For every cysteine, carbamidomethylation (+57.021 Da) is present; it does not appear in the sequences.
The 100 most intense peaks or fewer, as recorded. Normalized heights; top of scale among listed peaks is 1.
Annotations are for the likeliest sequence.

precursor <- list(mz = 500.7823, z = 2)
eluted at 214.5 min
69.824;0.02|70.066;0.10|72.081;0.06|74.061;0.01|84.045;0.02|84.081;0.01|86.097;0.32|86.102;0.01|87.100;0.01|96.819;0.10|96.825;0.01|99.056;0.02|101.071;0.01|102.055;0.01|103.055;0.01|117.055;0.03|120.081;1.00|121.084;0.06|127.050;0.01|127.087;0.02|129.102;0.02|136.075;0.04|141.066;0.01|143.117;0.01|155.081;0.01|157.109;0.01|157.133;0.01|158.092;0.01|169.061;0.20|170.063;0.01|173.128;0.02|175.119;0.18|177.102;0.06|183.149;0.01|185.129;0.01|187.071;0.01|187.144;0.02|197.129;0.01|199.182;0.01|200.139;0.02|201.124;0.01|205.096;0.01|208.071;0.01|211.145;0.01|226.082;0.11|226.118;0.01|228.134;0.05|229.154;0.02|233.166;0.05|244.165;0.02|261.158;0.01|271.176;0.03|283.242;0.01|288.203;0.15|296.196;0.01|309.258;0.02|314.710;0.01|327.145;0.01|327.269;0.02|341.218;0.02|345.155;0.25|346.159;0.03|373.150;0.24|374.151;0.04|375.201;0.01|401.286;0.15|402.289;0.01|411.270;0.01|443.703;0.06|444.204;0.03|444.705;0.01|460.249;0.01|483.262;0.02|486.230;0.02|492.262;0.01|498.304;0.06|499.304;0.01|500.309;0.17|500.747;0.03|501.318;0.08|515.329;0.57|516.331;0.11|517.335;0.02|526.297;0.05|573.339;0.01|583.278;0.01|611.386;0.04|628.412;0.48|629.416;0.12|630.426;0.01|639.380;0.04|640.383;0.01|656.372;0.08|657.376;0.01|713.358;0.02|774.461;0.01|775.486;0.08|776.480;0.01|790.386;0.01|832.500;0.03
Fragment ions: 175.119 y1, 288.203 y2, 401.286 y3, 515.329 y4, 628.412 y5, 314.710 y5^2+, 775.486 y6, 832.500 y7, 169.061 b2, 226.082 b3, 373.150 b4, 486.230 b5, 713.358 b7, 157.109 y1-18, 158.092 y1-17, 271.176 y2-17, 498.304 y4-17, 611.386 y5-17, 208.071 b3-18, 141.066 a2, 345.155 a4, 177.102 internal-GF-28, 200.139 internal-LN-28, 205.096 internal-GF, 228.134 internal-LN, 233.166 internal-FL-28, 261.158 internal-FL, 341.218 internal-LNI, 375.201 internal-FLN, 86.097 imm(L/I), 120.081 imm(F), 87.100 imm(L/I) 13C, 121.084 imm(F) 13C, 170.063 b2 13C, 346.159 a4 13C, 374.151 b4 13C, 402.289 y3 13C, 499.304 y4-17 13C, 516.331 y4 13C, 517.335 y4 13C2, 629.416 y5 13C
Best candidate: AN(-17.03)GFLNILR [75%]

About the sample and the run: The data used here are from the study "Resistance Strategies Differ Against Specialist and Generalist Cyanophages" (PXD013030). Experimental condition: organism: Synechococcus; treatment: uninfected. The digestion used trypsin. Instrument and fragmentation method: Q Exactive, HCD.